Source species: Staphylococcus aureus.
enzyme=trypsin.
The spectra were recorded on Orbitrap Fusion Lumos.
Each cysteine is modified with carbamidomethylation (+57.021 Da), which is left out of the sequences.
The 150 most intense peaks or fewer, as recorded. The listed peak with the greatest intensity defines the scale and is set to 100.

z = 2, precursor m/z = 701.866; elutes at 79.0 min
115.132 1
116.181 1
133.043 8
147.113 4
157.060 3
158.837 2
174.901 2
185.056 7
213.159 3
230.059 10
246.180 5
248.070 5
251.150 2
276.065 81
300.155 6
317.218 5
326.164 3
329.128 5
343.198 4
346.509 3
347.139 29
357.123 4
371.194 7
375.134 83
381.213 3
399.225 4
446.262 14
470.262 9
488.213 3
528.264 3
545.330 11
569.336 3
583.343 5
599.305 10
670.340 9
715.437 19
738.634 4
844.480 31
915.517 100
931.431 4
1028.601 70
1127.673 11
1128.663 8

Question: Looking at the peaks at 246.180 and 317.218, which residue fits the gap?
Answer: They sit 71.038 apart, and that matches alanine (A) (residue mass 71.037).

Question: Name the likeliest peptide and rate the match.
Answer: CDVIAEGIVEAVK
How sure: 99%
Also possible: nothing close

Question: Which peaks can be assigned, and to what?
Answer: a1 (133.043), y1 (147.113), int VI (213.159), y2 (246.180), a2 (248.070), b2 (276.065), int EGI (300.155), y3 (317.218), a3 (347.139), b3-H2O (357.123), int IAEG (371.194), b3 (375.134), int DVIA (399.225), y4 (446.262), b4 (488.213), y5 (545.330), y7 (715.437), y8 (844.480), y9 (915.517), y10 (1028.601), y11 (1127.673)